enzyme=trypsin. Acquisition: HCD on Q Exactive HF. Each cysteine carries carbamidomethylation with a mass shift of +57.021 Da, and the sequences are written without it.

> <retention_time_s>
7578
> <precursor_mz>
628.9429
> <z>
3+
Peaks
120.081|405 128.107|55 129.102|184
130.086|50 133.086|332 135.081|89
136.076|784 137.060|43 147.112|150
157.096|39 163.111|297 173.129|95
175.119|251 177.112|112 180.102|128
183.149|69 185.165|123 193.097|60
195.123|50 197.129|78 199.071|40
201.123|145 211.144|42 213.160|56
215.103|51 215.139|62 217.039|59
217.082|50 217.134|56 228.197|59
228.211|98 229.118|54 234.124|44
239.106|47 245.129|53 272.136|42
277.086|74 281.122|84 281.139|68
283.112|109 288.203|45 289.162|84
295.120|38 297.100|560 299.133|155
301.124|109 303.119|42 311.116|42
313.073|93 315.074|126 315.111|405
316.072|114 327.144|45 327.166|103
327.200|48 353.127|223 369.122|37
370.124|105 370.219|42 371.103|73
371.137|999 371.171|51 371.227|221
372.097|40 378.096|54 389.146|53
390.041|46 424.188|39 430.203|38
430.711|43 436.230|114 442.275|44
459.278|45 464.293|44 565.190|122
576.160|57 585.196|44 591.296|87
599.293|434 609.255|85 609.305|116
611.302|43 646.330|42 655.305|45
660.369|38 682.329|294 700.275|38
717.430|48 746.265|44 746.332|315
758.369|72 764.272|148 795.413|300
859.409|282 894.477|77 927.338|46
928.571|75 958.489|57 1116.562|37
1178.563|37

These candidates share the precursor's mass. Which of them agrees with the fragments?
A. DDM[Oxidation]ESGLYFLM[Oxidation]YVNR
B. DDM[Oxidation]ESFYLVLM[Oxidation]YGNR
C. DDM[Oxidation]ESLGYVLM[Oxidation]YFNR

The peptide is DDM[Oxidation]ESLGYVLM[Oxidation]YFNR (C).

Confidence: 0.99
Marked peaks:
175.119,y1 +R
289.162,y2 +N
436.230,y3 +F
599.293,y4 +Y
746.332,y5 +M[Oxidation]
859.409,y6 +L
430.203,y6++
958.489,y7 +V
1178.563,y9 +GY
646.330,y10++ +L
378.096,b3 +DDM[Oxidation]
764.272,b7
927.338,b8 +Y
272.136,y2-NH3
682.329,y5-CH4SO
795.413,y6-CH4SO
894.477,y7-CH4SO
576.160,b5-H2O
700.275,b7-CH4SO
746.265,b7-H2O
424.188,int. LM[Oxidation]Y
120.081,imm(F)
136.076,imm(Y)